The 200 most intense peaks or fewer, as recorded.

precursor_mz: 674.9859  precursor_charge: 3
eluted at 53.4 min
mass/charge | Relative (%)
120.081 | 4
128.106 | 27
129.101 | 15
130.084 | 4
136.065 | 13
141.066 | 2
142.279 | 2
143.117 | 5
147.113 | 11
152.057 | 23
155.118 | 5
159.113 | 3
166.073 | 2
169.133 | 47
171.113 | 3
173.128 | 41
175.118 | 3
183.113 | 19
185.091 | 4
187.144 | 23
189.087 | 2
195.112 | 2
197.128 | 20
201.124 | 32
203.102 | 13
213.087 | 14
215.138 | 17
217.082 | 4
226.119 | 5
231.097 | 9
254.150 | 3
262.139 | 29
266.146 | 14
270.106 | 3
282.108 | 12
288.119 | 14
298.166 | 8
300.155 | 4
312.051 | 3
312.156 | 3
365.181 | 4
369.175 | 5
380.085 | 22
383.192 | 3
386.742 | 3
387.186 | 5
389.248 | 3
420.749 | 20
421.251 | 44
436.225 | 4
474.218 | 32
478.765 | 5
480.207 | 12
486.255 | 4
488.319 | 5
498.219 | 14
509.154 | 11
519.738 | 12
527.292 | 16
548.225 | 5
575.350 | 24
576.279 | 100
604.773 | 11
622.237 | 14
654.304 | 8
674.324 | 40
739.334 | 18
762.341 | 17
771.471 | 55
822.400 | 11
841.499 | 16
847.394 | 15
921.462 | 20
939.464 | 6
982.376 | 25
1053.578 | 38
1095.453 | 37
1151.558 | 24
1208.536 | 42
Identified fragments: 129.101 (y(1)-H2O); 130.084 (y(1)-NH3); 147.113 (y(1)); 173.128 (a(2)); 183.113 (b(2)-H2O); 189.087 (y(3)++); 201.124 (b(2)); 262.139 (y(2)); 270.106 (int(TEG-H2O)); 288.119 (int(TEG)); 300.155 (int(EGL)); 312.156 (b(3)-H2O); 369.175 (b(4)-H2O); 387.186 (b(4)); 474.218 (y(4)); 509.154 (int(Y(+79.97)HQ)); 548.225 (y(8)++); 604.773 (y(9)++); 622.237 (int(LY(+79.97)HQ)); 654.304 (y(10)++); 739.334 (y(6)); 762.341 (y(12)++); 847.394 (y(14)++); 982.376 (y(7)); 1095.453 (y(8)); 1208.536 (y(9))
Interpretation: VTEGLTDVILY(+79.97)HQPDDK
Estimated confidence: 99%
Theoretical neutral mass: 2021.9347 Da
Bonds covered: 13 of 16
Protein: Heterogeneous nuclear ribonucleoprotein Q (SYNCRIP, O60506)
Protein positions: 266-282
Organism: Homo sapiens
Residues the ladder does not order: V1-T2, T6-D7, H12-Q13

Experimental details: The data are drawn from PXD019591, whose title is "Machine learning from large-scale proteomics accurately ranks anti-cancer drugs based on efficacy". Derived from Homo sapiens. Proteomic and phosphoproteomic profiling of a panel of AML, esophageal and hepatocellular carcinoma cell lines, each grown in three independent cultures, to train a machine learning model that ranks anti-cancer drugs by efficacy. Runs are basal profiles without drug treatment. The sample: material: cancer cell line. Proteolysis: trypsin. The mass spectrometer was Q Exactive Plus.